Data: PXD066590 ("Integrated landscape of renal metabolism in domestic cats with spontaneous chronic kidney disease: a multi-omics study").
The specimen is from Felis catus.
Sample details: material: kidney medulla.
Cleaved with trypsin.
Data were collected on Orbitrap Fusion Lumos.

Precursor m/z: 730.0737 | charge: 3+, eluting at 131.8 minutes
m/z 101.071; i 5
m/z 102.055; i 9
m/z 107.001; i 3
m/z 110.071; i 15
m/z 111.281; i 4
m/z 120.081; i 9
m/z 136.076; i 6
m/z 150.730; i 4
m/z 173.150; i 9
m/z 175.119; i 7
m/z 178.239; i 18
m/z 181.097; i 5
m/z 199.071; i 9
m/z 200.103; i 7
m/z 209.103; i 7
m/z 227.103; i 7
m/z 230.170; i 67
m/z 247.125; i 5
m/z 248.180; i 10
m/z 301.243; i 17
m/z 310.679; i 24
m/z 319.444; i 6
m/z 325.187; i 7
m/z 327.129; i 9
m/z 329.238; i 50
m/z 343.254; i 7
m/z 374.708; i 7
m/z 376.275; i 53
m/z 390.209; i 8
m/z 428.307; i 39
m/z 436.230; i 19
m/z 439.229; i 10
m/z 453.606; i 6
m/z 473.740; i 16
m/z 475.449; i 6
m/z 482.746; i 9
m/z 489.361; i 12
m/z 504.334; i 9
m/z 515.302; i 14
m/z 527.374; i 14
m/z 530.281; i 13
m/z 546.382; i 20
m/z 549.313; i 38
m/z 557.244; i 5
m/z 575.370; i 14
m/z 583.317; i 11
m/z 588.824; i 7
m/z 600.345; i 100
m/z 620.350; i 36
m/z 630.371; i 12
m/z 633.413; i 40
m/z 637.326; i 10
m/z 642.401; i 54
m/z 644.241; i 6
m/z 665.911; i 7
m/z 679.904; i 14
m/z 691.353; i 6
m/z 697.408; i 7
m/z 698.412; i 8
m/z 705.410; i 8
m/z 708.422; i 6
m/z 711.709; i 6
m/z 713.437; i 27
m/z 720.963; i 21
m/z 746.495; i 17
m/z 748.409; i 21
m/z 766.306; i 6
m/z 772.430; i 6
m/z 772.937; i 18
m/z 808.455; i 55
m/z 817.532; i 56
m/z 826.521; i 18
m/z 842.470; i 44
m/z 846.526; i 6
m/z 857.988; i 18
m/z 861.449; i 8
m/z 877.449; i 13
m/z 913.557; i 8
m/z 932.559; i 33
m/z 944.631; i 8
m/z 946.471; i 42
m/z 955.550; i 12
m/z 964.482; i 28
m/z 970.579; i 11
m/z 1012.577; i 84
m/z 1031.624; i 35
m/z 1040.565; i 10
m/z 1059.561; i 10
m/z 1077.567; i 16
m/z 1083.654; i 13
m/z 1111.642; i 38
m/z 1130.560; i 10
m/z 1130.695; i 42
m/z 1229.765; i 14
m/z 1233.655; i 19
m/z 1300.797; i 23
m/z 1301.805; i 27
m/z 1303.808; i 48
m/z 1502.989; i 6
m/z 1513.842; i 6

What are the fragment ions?
y1 175.119
y3 390.209
y5 600.345
y7 842.470
y8 955.550
y9 1012.577
y10 1111.642
b2 209.103
b5 436.230
b6 549.313
b7 620.350
b7²⁺ 310.679
b8 748.409
b8²⁺ 374.708
b9 877.449
b9²⁺ 439.229
b10 964.482
b10²⁺ 482.746
b11 1077.567
b12²⁺ 588.824
b13 1233.655
y5-NH3 583.317
b10-H2O 946.471
b10-H2O²⁺ 473.740
b11-H2O 1059.561
b11-H2O²⁺ 530.281
int. AAG 200.103
int. PIN 325.187
imm(Q) 101.071
imm(E) 102.055
imm(H) 110.071

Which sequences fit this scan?
1) HAAGVLAQESLVGLLEPINTR [high, 98%]

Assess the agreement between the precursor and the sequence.
theoretical_mz=730.0743; error=-0.9 ppm.

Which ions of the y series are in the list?
y1, y3, y5, y7, y8, y9 and y10.

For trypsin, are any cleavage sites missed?
Zero.